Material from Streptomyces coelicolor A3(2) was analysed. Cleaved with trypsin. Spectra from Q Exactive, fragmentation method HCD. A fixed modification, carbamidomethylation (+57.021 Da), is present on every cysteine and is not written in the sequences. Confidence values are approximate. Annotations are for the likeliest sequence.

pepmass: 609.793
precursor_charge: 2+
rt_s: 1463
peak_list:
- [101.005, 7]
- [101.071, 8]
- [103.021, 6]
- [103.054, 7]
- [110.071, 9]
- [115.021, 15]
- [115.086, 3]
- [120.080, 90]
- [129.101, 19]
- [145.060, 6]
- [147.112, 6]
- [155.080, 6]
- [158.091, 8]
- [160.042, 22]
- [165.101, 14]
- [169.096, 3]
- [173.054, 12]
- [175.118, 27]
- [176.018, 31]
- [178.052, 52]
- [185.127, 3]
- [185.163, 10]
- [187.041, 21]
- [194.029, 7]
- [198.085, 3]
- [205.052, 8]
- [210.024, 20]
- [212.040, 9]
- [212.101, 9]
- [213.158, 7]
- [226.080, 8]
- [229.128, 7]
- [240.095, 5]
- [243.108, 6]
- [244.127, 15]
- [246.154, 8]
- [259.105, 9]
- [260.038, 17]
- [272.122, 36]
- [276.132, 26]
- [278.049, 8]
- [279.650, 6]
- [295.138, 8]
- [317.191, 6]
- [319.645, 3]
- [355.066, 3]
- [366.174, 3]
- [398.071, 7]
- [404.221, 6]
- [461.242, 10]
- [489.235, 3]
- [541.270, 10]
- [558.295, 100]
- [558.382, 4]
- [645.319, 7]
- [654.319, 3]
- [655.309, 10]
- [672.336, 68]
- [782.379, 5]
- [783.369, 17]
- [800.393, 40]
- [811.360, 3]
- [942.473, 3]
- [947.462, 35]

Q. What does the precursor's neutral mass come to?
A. 1217.571 Da = 2 × (m/z − 1.00728).

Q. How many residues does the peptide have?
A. 12 amino acid residues.

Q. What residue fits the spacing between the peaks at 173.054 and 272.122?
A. Difference 99.068, in line with valine (V) (residue mass 99.068).

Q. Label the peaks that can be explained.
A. {"175.118": "y(1)", "246.154": "y(2)", "404.221": "y(4)", "461.242": "y(5)", "558.295": "y(6)", "279.650": "y(6)²⁺", "672.336": "y(7)", "800.393": "y(8)", "947.462": "y(9)", "173.054": "b(2)", "272.122": "b(3)", "158.091": "y(1)-NH3", "229.128": "y(2)-NH3", "541.270": "y(6)-NH3", "654.319": "y(7)-H2O", "655.309": "y(7)-NH3", "782.379": "y(8)-H2O", "783.369": "y(8)-NH3", "145.060": "a(2)", "244.127": "a(3)", "155.080": "int. PG", "212.101": "int. NP", "243.108": "int. QN", "276.132": "int. FQ", "101.071": "Q immonium", "120.080": "F immonium"}

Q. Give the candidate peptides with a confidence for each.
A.
- DGVFQNPGGTAR (confidence 99%)

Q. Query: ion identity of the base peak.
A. You are looking at y(6) at m/z 558.295, which corresponds to the last 6 residues (PGGTAR), charge 1+.